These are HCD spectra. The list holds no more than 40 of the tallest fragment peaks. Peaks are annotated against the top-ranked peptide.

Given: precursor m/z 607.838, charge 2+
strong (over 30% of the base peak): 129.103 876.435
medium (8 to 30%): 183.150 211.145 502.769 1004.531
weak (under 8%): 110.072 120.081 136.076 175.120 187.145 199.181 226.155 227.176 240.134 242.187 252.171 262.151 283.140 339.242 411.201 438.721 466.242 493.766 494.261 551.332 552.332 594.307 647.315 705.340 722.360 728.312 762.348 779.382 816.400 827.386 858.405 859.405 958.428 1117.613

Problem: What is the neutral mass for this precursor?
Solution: 1213.661 Da. Working: subtract the proton mass 1.00728 from the m/z, then multiply by 2.

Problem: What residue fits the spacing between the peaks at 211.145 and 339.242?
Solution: Subtraction gives 128.097, which matches the residue mass of lysine (K) (128.095).

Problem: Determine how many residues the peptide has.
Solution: Residue count: 11.

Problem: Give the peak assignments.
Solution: 120.081 -> imm. F; 175.120 -> y(1); 183.150 -> a(2); 211.145 -> b(2); 226.155 -> internal KP; 242.187 -> internal IK; 262.151 -> y(2); 283.140 -> internal PGQ; 339.242 -> b(3); 411.201 -> internal PGQQ; 438.721 -> y(8)^2; 466.242 -> y(4); 493.766 -> y(9)-H2O^2; 494.261 -> y(9)-NH3^2; 502.769 -> y(9)^2; 594.307 -> y(5); 705.340 -> y(6)-NH3; 722.360 -> y(6); 762.348 -> y(7)-NH3; 779.382 -> y(7); 859.405 -> y(8)-NH3; 876.435 -> y(8); 1004.531 -> y(9); 1117.613 -> y(10)

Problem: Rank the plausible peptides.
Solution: PIKPGQQGFSR
Estimated probability: 0.99

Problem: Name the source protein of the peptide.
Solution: Ena/VASP-like protein (EVL, Q9UI08), residues 25 to 35.

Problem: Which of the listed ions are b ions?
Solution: b2 and b3.